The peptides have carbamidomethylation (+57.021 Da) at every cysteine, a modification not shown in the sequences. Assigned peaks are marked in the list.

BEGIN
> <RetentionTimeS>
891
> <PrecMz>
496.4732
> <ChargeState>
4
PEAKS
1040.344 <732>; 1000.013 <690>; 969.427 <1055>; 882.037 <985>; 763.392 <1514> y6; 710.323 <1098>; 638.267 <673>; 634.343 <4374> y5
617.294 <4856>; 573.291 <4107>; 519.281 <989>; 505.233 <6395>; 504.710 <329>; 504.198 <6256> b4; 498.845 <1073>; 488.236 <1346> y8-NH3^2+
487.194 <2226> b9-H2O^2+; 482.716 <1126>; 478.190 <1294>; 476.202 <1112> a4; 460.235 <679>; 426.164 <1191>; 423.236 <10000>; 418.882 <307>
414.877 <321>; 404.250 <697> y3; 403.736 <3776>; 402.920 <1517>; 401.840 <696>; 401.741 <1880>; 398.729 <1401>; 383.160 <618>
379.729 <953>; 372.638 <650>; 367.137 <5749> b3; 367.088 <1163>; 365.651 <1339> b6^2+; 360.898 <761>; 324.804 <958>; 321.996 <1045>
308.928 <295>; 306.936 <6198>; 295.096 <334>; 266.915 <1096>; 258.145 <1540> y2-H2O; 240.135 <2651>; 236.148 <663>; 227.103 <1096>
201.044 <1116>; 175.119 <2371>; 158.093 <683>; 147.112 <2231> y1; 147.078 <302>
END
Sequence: DNHHPESSSQTETEKEK
Probability: 90%
Runners-up: none found
Mods: none; Theoretical neutral mass: 1981.8613 Da; Precursor mass error: +1.2 ppm; Intensity explained: 29%; Cleavages seen: 7 of 16; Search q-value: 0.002; From protein: 1-acyl-sn-glycerol-3-phosphate acyltransferase 2 (LPAT2, Q8LG50); Location: 373-389

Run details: Source organism: Arabidopsis thaliana. Recorded for this sample: strain: Col-0; material: roots; treatment: naphthyl acetic acid; dose: 5 µM; time: 3 days after treatment (17 days growth); medium: 0.3x Murashige and Skoog, 1% sucrose, liquid; extract: anti-GFP co-immunoprecipitation of crosslinked microsomes. The enzyme used for digestion was trypsin. Instrument | Q Exactive.